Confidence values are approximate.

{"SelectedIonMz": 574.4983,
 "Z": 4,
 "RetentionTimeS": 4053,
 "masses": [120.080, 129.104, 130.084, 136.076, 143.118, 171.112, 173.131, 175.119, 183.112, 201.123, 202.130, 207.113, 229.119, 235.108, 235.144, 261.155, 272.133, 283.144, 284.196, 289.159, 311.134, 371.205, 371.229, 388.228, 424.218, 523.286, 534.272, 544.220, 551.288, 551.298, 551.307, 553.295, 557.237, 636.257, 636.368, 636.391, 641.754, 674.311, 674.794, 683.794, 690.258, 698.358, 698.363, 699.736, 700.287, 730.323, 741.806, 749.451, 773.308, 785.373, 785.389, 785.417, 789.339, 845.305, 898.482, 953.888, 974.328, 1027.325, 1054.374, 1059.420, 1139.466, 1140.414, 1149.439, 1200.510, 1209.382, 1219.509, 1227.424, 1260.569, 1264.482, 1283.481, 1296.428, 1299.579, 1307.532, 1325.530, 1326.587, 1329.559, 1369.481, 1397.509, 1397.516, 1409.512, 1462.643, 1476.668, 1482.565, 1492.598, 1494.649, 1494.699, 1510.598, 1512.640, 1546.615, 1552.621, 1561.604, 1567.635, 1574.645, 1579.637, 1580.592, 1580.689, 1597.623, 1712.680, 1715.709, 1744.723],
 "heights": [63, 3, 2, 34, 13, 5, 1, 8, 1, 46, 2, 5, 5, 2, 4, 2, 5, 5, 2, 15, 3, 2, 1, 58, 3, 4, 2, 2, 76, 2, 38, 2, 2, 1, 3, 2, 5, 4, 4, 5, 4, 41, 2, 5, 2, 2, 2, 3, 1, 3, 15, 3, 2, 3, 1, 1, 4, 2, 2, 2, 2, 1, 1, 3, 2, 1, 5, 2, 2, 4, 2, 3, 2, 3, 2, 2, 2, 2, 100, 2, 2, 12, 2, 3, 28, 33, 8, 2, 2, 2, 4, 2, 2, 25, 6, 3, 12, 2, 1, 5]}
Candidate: none found

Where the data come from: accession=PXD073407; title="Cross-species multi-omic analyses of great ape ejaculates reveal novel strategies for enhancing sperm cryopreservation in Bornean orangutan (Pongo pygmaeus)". The study covers Pan troglodytes and Pongo pygmaeus. The sample: material: sperm cells. The peptides come from proteins digested with trypsin. Acquisition instrument: Orbitrap Fusion.